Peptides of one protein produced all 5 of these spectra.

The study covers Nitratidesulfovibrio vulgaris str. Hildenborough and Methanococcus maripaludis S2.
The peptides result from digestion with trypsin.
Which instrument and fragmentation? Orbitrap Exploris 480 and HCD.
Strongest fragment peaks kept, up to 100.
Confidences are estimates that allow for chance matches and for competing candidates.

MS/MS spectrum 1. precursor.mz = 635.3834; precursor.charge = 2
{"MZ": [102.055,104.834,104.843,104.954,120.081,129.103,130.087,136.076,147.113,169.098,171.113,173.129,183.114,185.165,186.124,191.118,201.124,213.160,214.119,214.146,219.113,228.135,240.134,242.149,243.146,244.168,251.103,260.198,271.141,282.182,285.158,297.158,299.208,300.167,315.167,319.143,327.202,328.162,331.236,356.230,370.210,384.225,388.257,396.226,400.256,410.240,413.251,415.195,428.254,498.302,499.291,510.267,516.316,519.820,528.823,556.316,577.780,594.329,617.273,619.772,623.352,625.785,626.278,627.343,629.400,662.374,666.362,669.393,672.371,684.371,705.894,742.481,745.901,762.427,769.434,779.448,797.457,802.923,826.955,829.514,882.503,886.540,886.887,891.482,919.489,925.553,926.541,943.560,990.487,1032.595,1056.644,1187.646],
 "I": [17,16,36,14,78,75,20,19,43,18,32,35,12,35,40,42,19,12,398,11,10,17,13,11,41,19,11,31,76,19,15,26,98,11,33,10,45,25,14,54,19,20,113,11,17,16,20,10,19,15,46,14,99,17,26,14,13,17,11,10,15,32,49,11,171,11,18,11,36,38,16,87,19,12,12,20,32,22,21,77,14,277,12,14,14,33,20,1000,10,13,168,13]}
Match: GGVIGGSIIQGALK
Estimated confidence: 99%
Annotation:
943.560 y10
214.119 b3
886.540 y9
629.400 y6
1056.644 y11
388.257 y4
516.316 y5
299.208 a4
742.481 y7
829.514 y8
129.103 y1-H2O
356.230 a5
499.291 y5-NH3
327.202 b4
147.113 y1
186.124 a3
173.129 SI-CO internal
185.165 VI-CO internal
925.553 y10-H2O
315.167 IGGS internal
171.113 IG internal
260.198 y2
528.823 y11^2
926.541 y10-NH3
384.225 b5
130.087 y1-NH3
201.124 SI internal
370.210 IQGA internal
519.820 y11-H2O^2
228.135 IGG internal
623.352 b8-H2O
882.503 b10
331.236 y3
510.267 b7-H2O
213.160 VI internal
183.114 SI-H2O internal
242.149 IQ internal

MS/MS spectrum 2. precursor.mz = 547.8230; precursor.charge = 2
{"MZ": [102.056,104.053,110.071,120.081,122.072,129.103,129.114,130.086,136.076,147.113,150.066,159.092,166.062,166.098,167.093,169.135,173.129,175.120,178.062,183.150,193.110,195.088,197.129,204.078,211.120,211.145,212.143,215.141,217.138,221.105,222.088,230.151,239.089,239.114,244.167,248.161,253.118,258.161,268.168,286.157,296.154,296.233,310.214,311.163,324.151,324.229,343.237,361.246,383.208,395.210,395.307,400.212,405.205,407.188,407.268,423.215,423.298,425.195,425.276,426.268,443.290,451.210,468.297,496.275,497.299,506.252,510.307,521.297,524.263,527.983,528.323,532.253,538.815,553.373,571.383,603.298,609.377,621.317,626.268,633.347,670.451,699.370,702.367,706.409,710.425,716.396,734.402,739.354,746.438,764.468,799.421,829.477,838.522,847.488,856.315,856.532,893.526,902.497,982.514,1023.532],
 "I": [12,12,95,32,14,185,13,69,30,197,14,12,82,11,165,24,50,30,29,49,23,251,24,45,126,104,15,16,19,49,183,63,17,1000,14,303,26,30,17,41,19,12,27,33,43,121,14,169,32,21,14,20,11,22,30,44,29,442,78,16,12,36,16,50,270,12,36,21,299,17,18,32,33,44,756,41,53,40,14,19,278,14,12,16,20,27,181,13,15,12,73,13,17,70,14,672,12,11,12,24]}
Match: THWVPIITK
Estimated confidence: 99%
Annotation:
239.114 b2
571.383 y5
856.532 y7
425.195 b3
248.161 y2
524.263 b4
670.451 y6
497.299 y8^2
147.113 y1
129.103 y1-H2O
734.402 b6
361.246 y3
211.120 a2
324.229 PII internal
211.145 PI internal
110.071 imm. H
425.276 PIIT internal
847.488 b7
130.086 y1-NH3
230.151 y2-H2O
221.105 b2-H2O
183.150 PI-CO internal
553.373 y5-H2O
423.215 HWV internal
286.157 WV internal
621.317 b5
311.163 b5^2
538.815 parent-H2O^2
383.208 WVP internal
258.161 WV-CO internal
423.298 VPII internal
310.214 VPI internal
716.396 b6-H2O
169.135 VP-CO internal
197.129 VP internal
407.188 b3-H2O
838.522 y7-H2O
215.141 IT internal
706.409 a6
343.237 y3-H2O
829.477 b7-H2O
506.252 b4-H2O
159.092 imm. W

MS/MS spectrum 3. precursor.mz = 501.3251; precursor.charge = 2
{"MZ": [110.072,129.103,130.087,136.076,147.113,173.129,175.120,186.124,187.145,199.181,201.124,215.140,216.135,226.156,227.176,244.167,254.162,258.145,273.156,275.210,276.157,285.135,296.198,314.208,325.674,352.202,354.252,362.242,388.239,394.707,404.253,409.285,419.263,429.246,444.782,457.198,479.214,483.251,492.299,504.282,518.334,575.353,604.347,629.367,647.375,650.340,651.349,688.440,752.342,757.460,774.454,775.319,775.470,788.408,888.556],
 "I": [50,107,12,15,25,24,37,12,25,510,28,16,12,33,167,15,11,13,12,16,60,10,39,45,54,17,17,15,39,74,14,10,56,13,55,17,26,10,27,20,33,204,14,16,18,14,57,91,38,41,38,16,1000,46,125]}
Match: IISLGVGSKK
Estimated confidence: 99%
Annotation:
775.470 y8
199.181 a2
575.353 y6
227.176 b2
888.556 y9
129.103 y1-H2O
688.440 y7
419.263 y4
444.782 y9^2
314.208 b3
757.460 y8-H2O
296.198 b3-H2O
388.239 y8^2
518.334 y5
201.124 IS internal
147.113 y1
173.129 IS-CO internal
275.210 y2
362.242 y3
258.145 SLG internal
216.135 SK internal
273.156 GSK internal
130.087 y1-NH3
409.285 b4-H2O
Probable co-eluting peptide: TIHFVETR (2+, m/z 501.78): y1 175.120, b2 215.140, b3 352.202, y4 504.282, y5 651.349, y6 788.408

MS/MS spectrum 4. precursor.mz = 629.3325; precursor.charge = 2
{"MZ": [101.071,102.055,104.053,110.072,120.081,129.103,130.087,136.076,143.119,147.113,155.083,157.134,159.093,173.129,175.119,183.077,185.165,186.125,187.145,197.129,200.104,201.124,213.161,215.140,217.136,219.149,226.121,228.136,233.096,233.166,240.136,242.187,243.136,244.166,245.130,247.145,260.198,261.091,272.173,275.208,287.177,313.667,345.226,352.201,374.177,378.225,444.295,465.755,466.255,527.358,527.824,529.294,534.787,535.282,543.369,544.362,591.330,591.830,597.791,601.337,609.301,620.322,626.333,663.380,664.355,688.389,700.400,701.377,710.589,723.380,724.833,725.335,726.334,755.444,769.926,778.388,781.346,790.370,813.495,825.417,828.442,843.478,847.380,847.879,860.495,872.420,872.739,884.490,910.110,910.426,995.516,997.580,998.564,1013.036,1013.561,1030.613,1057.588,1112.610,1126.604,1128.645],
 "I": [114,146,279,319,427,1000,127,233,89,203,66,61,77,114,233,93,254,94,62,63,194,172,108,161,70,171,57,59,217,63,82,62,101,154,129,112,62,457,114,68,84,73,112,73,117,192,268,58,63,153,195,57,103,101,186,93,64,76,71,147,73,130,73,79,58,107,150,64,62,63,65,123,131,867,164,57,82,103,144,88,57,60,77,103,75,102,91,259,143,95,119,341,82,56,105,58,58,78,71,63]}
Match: MEIEPQLLER
Estimated confidence: 95%
Annotation:
755.444 y6
261.091 b2
997.580 y8
104.053 imm. M
884.490 y7
175.119 y1
233.096 a2
378.225 y6^2
102.055 imm. E
620.322 parent-H2O^2
374.177 b3
101.071 imm. Q
1126.604 y9

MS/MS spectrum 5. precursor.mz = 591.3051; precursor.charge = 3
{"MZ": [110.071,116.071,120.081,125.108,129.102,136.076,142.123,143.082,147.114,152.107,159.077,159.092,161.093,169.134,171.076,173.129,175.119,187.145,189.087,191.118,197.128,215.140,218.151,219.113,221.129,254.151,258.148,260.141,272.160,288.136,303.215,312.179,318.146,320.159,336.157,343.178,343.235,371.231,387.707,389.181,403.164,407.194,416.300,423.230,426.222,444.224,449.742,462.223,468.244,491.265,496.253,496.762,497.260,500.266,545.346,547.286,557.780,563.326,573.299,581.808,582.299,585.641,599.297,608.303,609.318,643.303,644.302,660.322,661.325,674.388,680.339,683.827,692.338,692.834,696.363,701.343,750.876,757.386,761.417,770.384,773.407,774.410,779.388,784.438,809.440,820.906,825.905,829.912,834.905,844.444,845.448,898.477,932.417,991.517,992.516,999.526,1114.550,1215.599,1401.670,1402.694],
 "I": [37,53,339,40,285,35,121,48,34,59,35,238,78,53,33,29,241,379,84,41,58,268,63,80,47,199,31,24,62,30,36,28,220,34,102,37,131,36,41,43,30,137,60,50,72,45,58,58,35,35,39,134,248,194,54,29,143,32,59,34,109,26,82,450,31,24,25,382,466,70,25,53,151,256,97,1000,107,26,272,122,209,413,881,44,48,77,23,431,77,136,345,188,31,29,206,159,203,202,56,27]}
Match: LTGVWTDTHSEELKR
Estimated confidence: 99%
Annotation:
701.343 y11^2
779.388 y13^2
608.303 y10^2
829.912 y14^2
187.145 a2
761.417 y6
215.140 b2
692.834 y11-NH3^2
175.119 y1
159.092 imm. W
1114.550 y9
1215.599 y10
254.151 b3-H2O
500.266 y8^2
898.477 y7
999.526 y8
692.338 y11-H2O^2
557.780 y9^2
343.235 a4
770.384 y13-H2O^2
750.876 y12^2
599.297 y10-H2O^2
820.906 y14-H2O^2
674.388 y5
272.160 b3
416.300 y3
449.742 y7^2
197.128 b2-H2O
1401.670 y11
545.346 y4
444.224 TGVW internal
343.178 GVW internal
110.071 imm. H
303.215 y2
371.231 b4
491.265 y8-H2O^2
159.077 TG internal
258.148 TGV internal
288.136 WT internal
403.164 WTD internal
260.141 WT-CO internal
Probable co-eluting peptide: STFALYANHR (2+, m/z 590.30): b2 189.087, y2 312.179, b3 336.157, b4 407.194, y3 426.222, y4 497.260, y5 660.322, y6 773.407, y7 844.444, y8 991.517

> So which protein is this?
Translation initiation factor 2 subunit gamma (eif2g, Q6LXY6, Methanococcus maripaludis).

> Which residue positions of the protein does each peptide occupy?
LTGVWTDTHSEELKR (28-42), GGVIGGSIIQGALK (232-245), THWVPIITK (264-272), IISLGVGSKK (273-282), MEIEPQLLER (326-335).

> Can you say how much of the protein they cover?
Coverage: 58 of 410 residues, 14%.